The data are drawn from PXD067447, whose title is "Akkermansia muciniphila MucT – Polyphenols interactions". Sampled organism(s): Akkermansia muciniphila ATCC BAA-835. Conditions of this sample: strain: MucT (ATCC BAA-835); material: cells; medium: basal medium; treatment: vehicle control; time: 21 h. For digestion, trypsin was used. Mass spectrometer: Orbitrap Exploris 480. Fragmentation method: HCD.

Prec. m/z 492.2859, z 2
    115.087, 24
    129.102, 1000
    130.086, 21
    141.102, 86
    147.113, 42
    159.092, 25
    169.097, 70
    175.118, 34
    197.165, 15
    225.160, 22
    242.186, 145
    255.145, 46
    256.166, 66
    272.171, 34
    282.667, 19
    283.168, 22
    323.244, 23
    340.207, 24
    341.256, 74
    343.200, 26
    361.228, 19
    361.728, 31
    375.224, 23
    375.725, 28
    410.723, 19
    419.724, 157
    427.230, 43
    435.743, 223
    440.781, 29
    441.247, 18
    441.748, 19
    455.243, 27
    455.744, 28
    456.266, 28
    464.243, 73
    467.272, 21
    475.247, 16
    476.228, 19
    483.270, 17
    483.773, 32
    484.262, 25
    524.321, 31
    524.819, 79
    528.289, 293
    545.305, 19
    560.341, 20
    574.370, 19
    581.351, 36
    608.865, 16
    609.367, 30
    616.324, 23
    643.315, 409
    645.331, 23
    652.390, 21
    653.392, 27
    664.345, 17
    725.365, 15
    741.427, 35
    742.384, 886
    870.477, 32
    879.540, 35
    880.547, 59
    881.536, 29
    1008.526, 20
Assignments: {"175.118": "y1", "272.171": "y2", "528.289": "y5", "643.315": "y6", "742.384": "y7", "870.477": "y8", "435.743": "y8²⁺", "242.186": "b2", "341.256": "b3", "255.145": "y2-NH3", "427.230": "y8-NH3²⁺", "225.160": "b2-NH3", "323.244": "b3-H2O", "483.773": "precursor-NH3²⁺", "141.102": "internal-AP-CO", "169.097": "internal-AP", "343.200": "internal-KVD"}
Peptide: LKVDGQAPR
Probability: 99%
Molecular formula: C42H74N14O13
Theoretical neutral mass: 982.5560 Da
Intensity explained: 51%
Bonds covered: 6 of 8
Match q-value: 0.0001
Neutral mass: 982.557 Da
Residues the ladder does not order: G5-A7